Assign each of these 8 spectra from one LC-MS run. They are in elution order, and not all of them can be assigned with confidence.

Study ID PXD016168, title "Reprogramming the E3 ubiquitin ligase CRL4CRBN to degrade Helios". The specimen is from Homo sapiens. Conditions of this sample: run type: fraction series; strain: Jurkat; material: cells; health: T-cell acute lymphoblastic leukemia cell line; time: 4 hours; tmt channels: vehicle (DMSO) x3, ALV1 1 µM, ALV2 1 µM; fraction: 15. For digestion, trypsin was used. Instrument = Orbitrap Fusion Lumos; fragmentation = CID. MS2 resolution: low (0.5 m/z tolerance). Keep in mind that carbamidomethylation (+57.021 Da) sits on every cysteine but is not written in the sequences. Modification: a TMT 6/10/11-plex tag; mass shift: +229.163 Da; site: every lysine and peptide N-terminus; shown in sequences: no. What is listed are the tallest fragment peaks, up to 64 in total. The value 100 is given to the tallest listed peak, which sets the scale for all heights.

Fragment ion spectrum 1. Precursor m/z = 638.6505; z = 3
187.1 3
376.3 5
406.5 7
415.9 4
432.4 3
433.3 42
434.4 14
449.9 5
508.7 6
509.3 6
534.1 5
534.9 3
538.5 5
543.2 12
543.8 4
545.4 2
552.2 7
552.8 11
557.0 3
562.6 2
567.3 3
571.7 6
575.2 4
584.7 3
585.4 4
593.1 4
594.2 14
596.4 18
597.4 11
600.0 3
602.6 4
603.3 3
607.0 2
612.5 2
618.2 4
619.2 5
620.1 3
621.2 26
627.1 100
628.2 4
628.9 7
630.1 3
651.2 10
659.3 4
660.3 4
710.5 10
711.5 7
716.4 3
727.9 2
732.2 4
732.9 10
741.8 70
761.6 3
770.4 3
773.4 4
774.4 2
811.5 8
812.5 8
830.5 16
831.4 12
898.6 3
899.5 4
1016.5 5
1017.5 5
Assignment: GSGGGGGGGGQ[Deamidated]GSTNYGK
Certainty: 0.90
PTMs: deamidation on Q11
Molecular formula: C72[13C]8H126N22[15N]2O30
Calculated monoisotopic mass: 1912.9281 Da
Residues the ladder does not order: G1-G5, Q11-G12
Peak identities:
187.1 3 n/a
376.3 5 y1
406.5 7 n/a
415.9 4 n/a
432.4 3 n/a
433.3 42 y2
434.4 14 y2 iso1
449.9 5 n/a
508.7 6 n/a
509.3 6 n/a
534.1 5 n/a
534.9 3 n/a
538.5 5 n/a
543.2 12 b13-H2O²⁺ or y8²⁺
543.8 4 n/a
545.4 2 b5
552.2 7 n/a
552.8 11 n/a
557.0 3 n/a
562.6 2 n/a
567.3 3 n/a
571.7 6 n/a
575.2 4 n/a
584.7 3 n/a
585.4 4 n/a
593.1 4 n/a
594.2 14 n/a
596.4 18 y3
597.4 11 n/a
600.0 3 y10²⁺
602.6 4 n/a
603.3 3 n/a
607.0 2 n/a
612.5 2 n/a
618.2 4 n/a
619.2 5 n/a
620.1 3 n/a
621.2 26 n/a
627.1 100 n/a
628.2 4 n/a
628.9 7 n/a
630.1 3 n/a
651.2 10 n/a
659.3 4 b7
660.3 4 n/a
710.5 10 y4
711.5 7 n/a
716.4 3 b8
727.9 2 n/a
732.2 4 n/a
732.9 10 n/a
741.8 70 b16²⁺
761.6 3 n/a
770.4 3 n/a
773.4 4 b9
774.4 2 b9 iso1
811.5 8 y5
812.5 8 n/a
830.5 16 b10
831.4 12 n/a
898.6 3 y6
899.5 4 n/a
1016.5 5 b12
1017.5 5 n/a

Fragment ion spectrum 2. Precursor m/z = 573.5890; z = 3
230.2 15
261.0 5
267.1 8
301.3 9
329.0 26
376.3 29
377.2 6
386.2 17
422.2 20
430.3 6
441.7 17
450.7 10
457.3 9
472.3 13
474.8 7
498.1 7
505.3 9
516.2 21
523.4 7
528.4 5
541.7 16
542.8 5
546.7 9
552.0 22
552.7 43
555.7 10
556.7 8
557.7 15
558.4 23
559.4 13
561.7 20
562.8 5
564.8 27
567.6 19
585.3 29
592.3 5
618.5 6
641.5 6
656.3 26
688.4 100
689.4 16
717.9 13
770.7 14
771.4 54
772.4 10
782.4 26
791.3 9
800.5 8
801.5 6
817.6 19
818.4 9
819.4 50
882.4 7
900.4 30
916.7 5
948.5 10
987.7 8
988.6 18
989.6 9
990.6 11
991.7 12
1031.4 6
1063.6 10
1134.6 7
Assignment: LESEMEDAYHEH
Certainty: 0.99
PTMs: only the fixed ones
Molecular formula: C70[13C]4H108N17[15N]O27S
Calculated monoisotopic mass: 1717.7457 Da
Termini: one end was not made by the enzyme
Residues the ladder does not order: L1-E2, S3-E4
Peak identities:
230.2 15 n/a
261.0 5 n/a
267.1 8 y2-H2O
301.3 9 n/a
329.0 26 n/a
376.3 29 n/a
377.2 6 n/a
386.2 17 y6²⁺
422.2 20 y3
430.3 6 n/a
441.7 17 y7-H2O²⁺
450.7 10 y7²⁺
457.3 9 n/a
472.3 13 b2
474.8 7 b6²⁺
498.1 7 n/a
505.3 9 n/a
516.2 21 y8²⁺
523.4 7 b7-H2O²⁺
528.4 5 n/a
541.7 16 n/a
542.8 5 n/a
546.7 9 n/a
552.0 22 n/a
552.7 43 n/a
555.7 10 n/a
556.7 8 n/a
557.7 15 n/a
558.4 23 n/a
559.4 13 n/a
561.7 20 n/a
562.8 5 n/a
564.8 27 n/a
567.6 19 n/a
585.3 29 y4
592.3 5 n/a
618.5 6 n/a
641.5 6 n/a
656.3 26 y5
688.4 100 b4
689.4 16 b4 iso1
717.9 13 b10²⁺
770.7 14 n/a
771.4 54 y6
772.4 10 y6 iso1
782.4 26 b11²⁺
791.3 9 n/a
800.5 8 n/a
801.5 6 n/a
817.6 19 n/a
818.4 9 n/a
819.4 50 b5
882.4 7 y7-H2O
900.4 30 y7
916.7 5 n/a
948.5 10 b6
987.7 8 n/a
988.6 18 n/a
989.6 9 n/a
990.6 11 n/a
991.7 12 n/a
1031.4 6 y8
1063.6 10 b7
1134.6 7 b8

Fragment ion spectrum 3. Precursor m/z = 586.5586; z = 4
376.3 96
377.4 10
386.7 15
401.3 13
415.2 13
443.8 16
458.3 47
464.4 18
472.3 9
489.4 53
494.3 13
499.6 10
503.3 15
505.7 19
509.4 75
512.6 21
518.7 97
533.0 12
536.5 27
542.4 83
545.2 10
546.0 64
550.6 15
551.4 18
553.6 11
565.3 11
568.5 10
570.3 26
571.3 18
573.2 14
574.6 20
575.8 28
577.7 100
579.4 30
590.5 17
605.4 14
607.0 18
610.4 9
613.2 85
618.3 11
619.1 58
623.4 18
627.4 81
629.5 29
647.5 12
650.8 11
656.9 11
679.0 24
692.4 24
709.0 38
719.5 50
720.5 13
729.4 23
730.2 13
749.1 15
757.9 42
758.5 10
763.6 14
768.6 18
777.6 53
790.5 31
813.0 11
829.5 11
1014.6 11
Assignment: LN[Deamidated]FSHGTHEYHAETIK
Certainty: 0.98
PTMs: deamidation on N2
Molecular formula: C100[13C]8H161N25[15N]2O31
Calculated monoisotopic mass: 2342.2061 Da
Residues the ladder does not order: L1-N2
Peak identities:
376.3 96 y1
377.4 10 y1 iso1
386.7 15 n/a
401.3 13 n/a
415.2 13 b5²⁺
443.8 16 b6²⁺
458.3 47 b2
464.4 18 y6²⁺
472.3 9 n/a
489.4 53 y2
494.3 13 b7²⁺
499.6 10 n/a
503.3 15 n/a
505.7 19 n/a
509.4 75 n/a
512.6 21 n/a
518.7 97 b11³⁺
533.0 12 n/a
536.5 27 n/a
542.4 83 b12³⁺
545.2 10 n/a
546.0 64 y7²⁺
550.6 15 n/a
551.4 18 n/a
553.6 11 n/a
565.3 11 n/a
568.5 10 n/a
570.3 26 n/a
571.3 18 n/a
573.2 14 n/a
574.6 20 n/a
575.8 28 n/a
577.7 100 n/a
579.4 30 n/a
590.5 17 y3
605.4 14 b3
607.0 18 n/a
610.4 9 y8²⁺
613.2 85 n/a
618.3 11 n/a
619.1 58 n/a
623.4 18 n/a
627.4 81 b9²⁺
629.5 29 n/a
647.5 12 n/a
650.8 11 n/a
656.9 11 n/a
679.0 24 y9²⁺
692.4 24 b4
709.0 38 b10²⁺
719.5 50 y4
720.5 13 y4 iso1
729.4 23 y10²⁺
730.2 13 n/a
749.1 15 n/a
757.9 42 y11²⁺
758.5 10 n/a
763.6 14 n/a
768.6 18 n/a
777.6 53 b11²⁺
790.5 31 y5
813.0 11 b12²⁺
829.5 11 b5
1014.6 11 n/a

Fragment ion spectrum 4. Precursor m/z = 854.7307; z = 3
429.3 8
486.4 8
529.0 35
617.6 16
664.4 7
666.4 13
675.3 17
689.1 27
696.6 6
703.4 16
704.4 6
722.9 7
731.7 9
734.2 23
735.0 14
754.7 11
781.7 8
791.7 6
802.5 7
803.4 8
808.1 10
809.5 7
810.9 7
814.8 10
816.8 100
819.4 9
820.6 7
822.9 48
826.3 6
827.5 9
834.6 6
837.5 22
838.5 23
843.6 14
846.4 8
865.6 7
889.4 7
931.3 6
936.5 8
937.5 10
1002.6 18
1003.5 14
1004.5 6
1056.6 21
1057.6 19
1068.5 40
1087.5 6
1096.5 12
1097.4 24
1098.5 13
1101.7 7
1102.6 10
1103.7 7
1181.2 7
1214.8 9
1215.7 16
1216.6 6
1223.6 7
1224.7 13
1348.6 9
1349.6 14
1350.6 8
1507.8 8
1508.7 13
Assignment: QTEDVAEVLN[Deamidated]HCASSNWSER
Certainty: 0.80
Also possible: QTEDVAEVLNHCASSN[Deamidated]WSER, probability 0.10
The doubt is over which residue is modified.
Peak identities (best match):
429.3 8 n/a
486.4 8 n/a
529.0 35 n/a
617.6 16 y10²⁺
664.4 7 n/a
666.4 13 n/a
675.3 17 n/a
689.1 27 n/a
696.6 6 n/a
703.4 16 b4
704.4 6 b4 iso1
722.9 7 n/a
731.7 9 y12²⁺
734.2 23 b11²⁺
735.0 14 n/a
754.7 11 n/a
781.7 8 n/a
791.7 6 n/a
802.5 7 b5
803.4 8 n/a
808.1 10 n/a
809.5 7 n/a
810.9 7 n/a
814.8 10 n/a
816.8 100 n/a
819.4 9 n/a
820.6 7 n/a
822.9 48 n/a
826.3 6 n/a
827.5 9 n/a
834.6 6 n/a
837.5 22 n/a
838.5 23 n/a
843.6 14 n/a
846.4 8 n/a
865.6 7 y7
889.4 7 n/a
931.3 6 n/a
936.5 8 y8
937.5 10 n/a
1002.6 18 b7
1003.5 14 b7 iso1
1004.5 6 n/a
1056.6 21 n/a
1057.6 19 n/a
1068.5 40 n/a
1087.5 6 n/a
1096.5 12 y9
1097.4 24 n/a
1098.5 13 n/a
1101.7 7 b8
1102.6 10 n/a
1103.7 7 n/a
1181.2 7 n/a
1214.8 9 b9
1215.7 16 n/a
1216.6 6 n/a
1223.6 7 n/a
1224.7 13 n/a
1348.6 9 y11
1349.6 14 n/a
1350.6 8 n/a
1507.8 8 n/a
1508.7 13 n/a

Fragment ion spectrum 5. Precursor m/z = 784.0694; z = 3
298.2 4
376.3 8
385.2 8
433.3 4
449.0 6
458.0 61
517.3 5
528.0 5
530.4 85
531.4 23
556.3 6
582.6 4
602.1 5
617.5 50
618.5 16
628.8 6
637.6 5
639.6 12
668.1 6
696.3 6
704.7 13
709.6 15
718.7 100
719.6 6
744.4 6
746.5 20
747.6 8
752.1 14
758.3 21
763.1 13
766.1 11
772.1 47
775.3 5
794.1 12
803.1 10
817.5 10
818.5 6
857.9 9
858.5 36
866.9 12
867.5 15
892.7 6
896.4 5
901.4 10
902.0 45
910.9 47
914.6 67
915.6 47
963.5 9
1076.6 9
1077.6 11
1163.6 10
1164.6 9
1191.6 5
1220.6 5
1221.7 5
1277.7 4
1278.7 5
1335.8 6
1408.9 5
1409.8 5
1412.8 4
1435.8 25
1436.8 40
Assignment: TWTQGCLSGGGTPAESPGK via the M+1 peak
Certainty: 0.95
PTMs: only the fixed ones
Molecular formula: C95[13C]8H163N25[15N]2O33S
Calculated monoisotopic mass: 2348.1836 Da
Residues the ladder does not order: T1-W2, T3-C6, A14-E15
Peak identities:
298.2 4 n/a
376.3 8 y1
385.2 8 n/a
433.3 4 y2
449.0 6 n/a
458.0 61 y7²⁺
517.3 5 b2
528.0 5 y9-H2O²⁺
530.4 85 y3
531.4 23 y3 iso1
556.3 6 n/a
582.6 4 n/a
602.1 5 b9-H2O²⁺
617.5 50 y4
618.5 16 n/a
628.8 6 n/a
637.6 5 y12²⁺
639.6 12 b10²⁺
668.1 6 b11²⁺
696.3 6 n/a
704.7 13 n/a
709.6 15 b12-H2O²⁺
718.7 100 b12²⁺
719.6 6 n/a
744.4 6 n/a
746.5 20 y5 or b4
747.6 8 n/a
752.1 14 n/a
758.3 21 n/a
763.1 13 n/a
766.1 11 n/a
772.1 47 n/a
775.3 5 n/a
794.1 12 n/a
803.1 10 n/a
817.5 10 y6
818.5 6 y6 iso1
857.9 9 n/a
858.5 36 n/a
866.9 12 b15²⁺ or y16²⁺
867.5 15 n/a
892.7 6 n/a
896.4 5 n/a
901.4 10 b16-H2O²⁺
902.0 45 n/a
910.9 47 b16²⁺
914.6 67 y7
915.6 47 y7 iso1
963.5 9 b6
1076.6 9 b7
1077.6 11 n/a
1163.6 10 b8
1164.6 9 n/a
1191.6 5 n/a
1220.6 5 b9
1221.7 5 b9 iso1
1277.7 4 b10
1278.7 5 n/a
1335.8 6 n/a
1408.9 5 n/a
1409.8 5 n/a
1412.8 4 n/a
1435.8 25 b12
1436.8 40 n/a

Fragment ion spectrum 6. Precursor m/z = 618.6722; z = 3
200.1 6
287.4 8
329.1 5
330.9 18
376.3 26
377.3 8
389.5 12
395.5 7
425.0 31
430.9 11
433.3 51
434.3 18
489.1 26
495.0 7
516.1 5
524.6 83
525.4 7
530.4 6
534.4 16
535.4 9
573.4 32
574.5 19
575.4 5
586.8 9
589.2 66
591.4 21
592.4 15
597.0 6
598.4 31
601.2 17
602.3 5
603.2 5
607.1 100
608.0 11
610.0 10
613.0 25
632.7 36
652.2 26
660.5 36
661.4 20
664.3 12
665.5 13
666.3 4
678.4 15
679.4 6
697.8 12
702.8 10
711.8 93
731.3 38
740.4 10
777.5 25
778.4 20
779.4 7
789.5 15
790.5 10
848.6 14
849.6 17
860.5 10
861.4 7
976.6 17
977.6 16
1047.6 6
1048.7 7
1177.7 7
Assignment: GYDVIAQ[Deamidated]AQSGTGK
Certainty: 0.45
Also possible: GYDVIAQAQ[Deamidated]SGTGK, probability 0.45
The doubt is over which residue is modified.
Peak identities (best match):
200.1 6 n/a
287.4 8 b1
329.1 5 n/a
330.9 18 n/a
376.3 26 y1
377.3 8 y1 iso1
389.5 12 n/a
395.5 7 n/a
425.0 31 b6²⁺
430.9 11 n/a
433.3 51 y2
434.3 18 y2 iso1
489.1 26 b7²⁺
495.0 7 y8-H2O²⁺
516.1 5 n/a
524.6 83 b8²⁺
525.4 7 n/a
530.4 6 y9-H2O²⁺
534.4 16 y3
535.4 9 n/a
573.4 32 y4-H2O
574.5 19 n/a
575.4 5 n/a
586.8 9 y10-H2O²⁺
589.2 66 b9²⁺
591.4 21 y4
592.4 15 n/a
597.0 6 n/a
598.4 31 n/a
601.2 17 n/a
602.3 5 n/a
603.2 5 n/a
607.1 100 n/a
608.0 11 n/a
610.0 10 n/a
613.0 25 p-H2O³⁺
632.7 36 b10²⁺
652.2 26 n/a
660.5 36 y5-H2O or b11²⁺
661.4 20 n/a
664.3 12 b4
665.5 13 n/a
666.3 4 n/a
678.4 15 y5
679.4 6 y5 iso1
697.8 12 n/a
702.8 10 y12²⁺ or b12-H2O²⁺
711.8 93 b12²⁺
731.3 38 n/a
740.4 10 n/a
777.5 25 b5
778.4 20 n/a
779.4 7 n/a
789.5 15 y6-NH3
790.5 10 y6-NH3 iso1
848.6 14 b6
849.6 17 n/a
860.5 10 y7-NH3
861.4 7 n/a
976.6 17 n/a
977.6 16 n/a
1047.6 6 n/a
1048.7 7 b8
1177.7 7 n/a

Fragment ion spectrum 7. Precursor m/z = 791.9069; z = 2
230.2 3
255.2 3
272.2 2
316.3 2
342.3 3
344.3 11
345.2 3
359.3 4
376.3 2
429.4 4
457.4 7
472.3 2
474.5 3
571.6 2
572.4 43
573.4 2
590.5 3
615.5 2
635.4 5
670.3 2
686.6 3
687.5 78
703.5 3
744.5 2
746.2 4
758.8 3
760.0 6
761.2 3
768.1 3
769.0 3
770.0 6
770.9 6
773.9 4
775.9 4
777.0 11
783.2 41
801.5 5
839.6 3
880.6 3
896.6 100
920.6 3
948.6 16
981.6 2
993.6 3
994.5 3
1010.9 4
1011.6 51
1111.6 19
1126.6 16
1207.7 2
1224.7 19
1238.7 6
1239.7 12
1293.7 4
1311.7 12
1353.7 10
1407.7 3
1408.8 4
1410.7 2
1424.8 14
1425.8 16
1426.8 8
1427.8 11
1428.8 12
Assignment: NLDN[Deamidated]GGFYISPR
Certainty: 0.99
PTMs: deamidation on N4
Molecular formula: C68[13C]4H108N17[15N]O22
Calculated monoisotopic mass: 1581.7990 Da
Residues the ladder does not order: none
Peak identities:
230.2 3 n/a
255.2 3 y2-NH3
272.2 2 y2
316.3 2 a1
342.3 3 y3-NH3
344.3 11 b1
345.2 3 n/a
359.3 4 y3
376.3 2 n/a
429.4 4 a2
457.4 7 b2
472.3 2 y4
474.5 3 n/a
571.6 2 n/a
572.4 43 b3
573.4 2 b3 iso1
590.5 3 n/a
615.5 2 n/a
635.4 5 y5
670.3 2 b4-NH3
686.6 3 n/a
687.5 78 b4
703.5 3 n/a
744.5 2 b5
746.2 4 n/a
758.8 3 n/a
760.0 6 n/a
761.2 3 n/a
768.1 3 n/a
769.0 3 n/a
770.0 6 n/a
770.9 6 n/a
773.9 4 n/a
775.9 4 n/a
777.0 11 n/a
783.2 41 p-H2O²⁺
801.5 5 b6
839.6 3 y7
880.6 3 n/a
896.6 100 y8
920.6 3 a7
948.6 16 b7
981.6 2 n/a
993.6 3 y9-H2O
994.5 3 n/a
1010.9 4 n/a
1011.6 51 y9
1111.6 19 b8
1126.6 16 y10
1207.7 2 b9-NH3
1224.7 19 b9
1238.7 6 n/a
1239.7 12 y11
1293.7 4 b10-H2O
1311.7 12 b10
1353.7 10 n/a
1407.7 3 n/a
1408.8 4 b11
1410.7 2 n/a
1424.8 14 n/a
1425.8 16 n/a
1426.8 8 n/a
1427.8 11 n/a
1428.8 12 n/a

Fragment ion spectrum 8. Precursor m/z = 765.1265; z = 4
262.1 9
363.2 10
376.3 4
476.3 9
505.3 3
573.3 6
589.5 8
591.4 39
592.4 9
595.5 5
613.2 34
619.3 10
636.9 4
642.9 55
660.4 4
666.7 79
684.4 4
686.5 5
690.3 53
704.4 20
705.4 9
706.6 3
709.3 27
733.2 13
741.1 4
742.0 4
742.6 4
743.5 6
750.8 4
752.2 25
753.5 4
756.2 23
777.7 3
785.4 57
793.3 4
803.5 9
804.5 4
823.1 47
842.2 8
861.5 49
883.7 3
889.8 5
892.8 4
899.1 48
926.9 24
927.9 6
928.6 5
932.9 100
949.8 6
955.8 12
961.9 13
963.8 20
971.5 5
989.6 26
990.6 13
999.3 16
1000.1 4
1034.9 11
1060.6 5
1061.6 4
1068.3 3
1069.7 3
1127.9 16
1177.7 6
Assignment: HMLTHTDSQSDAETAAAAGEVLDLTSR via the M+1 peak
Certainty: 0.95
PTMs: only the fixed ones
Molecular formula: C123[13C]4H207N36[15N]O48S
Calculated monoisotopic mass: 3055.4719 Da
Residues the ladder does not order: H1-D11, A12-A15
Peak identities:
262.1 9 y2
363.2 10 y3
376.3 4 n/a
476.3 9 y4
505.3 3 n/a
573.3 6 y5-H2O
589.5 8 n/a
591.4 39 y5
592.4 9 y5 iso1
595.5 5 n/a
613.2 34 n/a
619.3 10 b15³⁺
636.9 4 n/a
642.9 55 b16³⁺
660.4 4 n/a
666.7 79 b17³⁺
684.4 4 n/a
686.5 5 y6-H2O
690.3 53 b18³⁺
704.4 20 y6
705.4 9 y6 iso1
706.6 3 n/a
709.3 27 b19³⁺
733.2 13 n/a
741.1 4 n/a
742.0 4 b11²⁺
742.6 4 n/a
743.5 6 y15-H2O²⁺
750.8 4 n/a
752.2 25 b20³⁺ or y15²⁺
753.5 4 n/a
756.2 23 n/a
777.7 3 n/a
785.4 57 b21³⁺
793.3 4 n/a
803.5 9 y7
804.5 4 y7 iso1
823.1 47 b22³⁺
842.2 8 n/a
861.5 49 b23³⁺
883.7 3 n/a
889.8 5 n/a
892.8 4 n/a
899.1 48 b24³⁺
926.9 24 n/a
927.9 6 n/a
928.6 5 n/a
932.9 100 b25³⁺
949.8 6 n/a
955.8 12 n/a
961.9 13 b26³⁺
963.8 20 b16²⁺
971.5 5 y9-H2O
989.6 26 y9
990.6 13 y9 iso1
999.3 16 b17²⁺
1000.1 4 n/a
1034.9 11 b18²⁺
1060.6 5 y10
1061.6 4 y10 iso1
1068.3 3 n/a
1069.7 3 n/a
1127.9 16 b20²⁺
1177.7 6 n/a